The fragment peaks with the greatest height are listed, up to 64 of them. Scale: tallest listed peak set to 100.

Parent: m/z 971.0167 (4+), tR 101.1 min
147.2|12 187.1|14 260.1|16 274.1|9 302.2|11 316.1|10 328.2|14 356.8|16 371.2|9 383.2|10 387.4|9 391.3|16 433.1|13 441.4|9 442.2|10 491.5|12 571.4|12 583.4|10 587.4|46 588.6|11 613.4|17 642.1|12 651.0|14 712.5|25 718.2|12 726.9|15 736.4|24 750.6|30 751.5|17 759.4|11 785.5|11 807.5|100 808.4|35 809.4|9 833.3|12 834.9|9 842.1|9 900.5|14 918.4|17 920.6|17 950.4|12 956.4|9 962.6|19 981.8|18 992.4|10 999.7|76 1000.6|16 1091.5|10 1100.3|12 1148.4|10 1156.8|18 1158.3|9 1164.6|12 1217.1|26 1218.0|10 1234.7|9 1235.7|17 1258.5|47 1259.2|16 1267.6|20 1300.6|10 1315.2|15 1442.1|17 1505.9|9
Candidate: KAAAAAEVSTVPGFLGVIESPEHAVTIADEIGYPVMIK (confidence 0.99)
Modified residues: none | Chemical formula: C176H282N42O54S | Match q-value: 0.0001 | Source protein: propionyl-CoA carboxylase (pccA, Q84FZ0) | Location: 121-158 | Protein's organism: Methylorubrum extorquens | Measured neutral mass: 3880.038 Da | Residues the ladder does not order: K1-E7, S9-T10, P12-F14, G16-V17, E19-S20, P21-V25, D29-E30, P34-V35, M36-I37
Marked peaks: 147.2 = y1 | 356.8 = b8(2+) | 391.3 = y3 | 587.4 = y5 | 588.6 = y5 13C | 613.4 = b7 | 651.0 = b14(2+) | 712.5 = b8 | 750.6 = y6 | 751.5 = y6 13C | 785.5 = b17(2+) | 807.5 = y7 | 808.4 = y7 13C | 842.1 = b18(2+) | 900.5 = b10 | 920.6 = y8 | 950.4 = b20(2+) | 999.7 = b11 | 1000.6 = b11 13C | 1100.3 = y20(2+) | 1156.8 = y21(2+) | 1158.3 = b24-H2O(2+) | 1164.6 = y10 | 1217.1 = b25(2+) | 1234.7 = y23(2+) | 1235.7 = y11 | 1258.5 = b26-H2O(2+) | 1267.6 = b26(2+) | 1300.6 = b14 | 1442.1 = y27(2+)

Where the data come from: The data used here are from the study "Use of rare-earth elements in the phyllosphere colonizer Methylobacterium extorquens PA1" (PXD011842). The sample derives from Methylorubrum extorquens PA1. Experimental condition: strain: PA1; material: bacterial cells. Digested with trypsin. Measured on Orbitrap Fusion (HCD). Fragment tolerance: 0.5 m/z.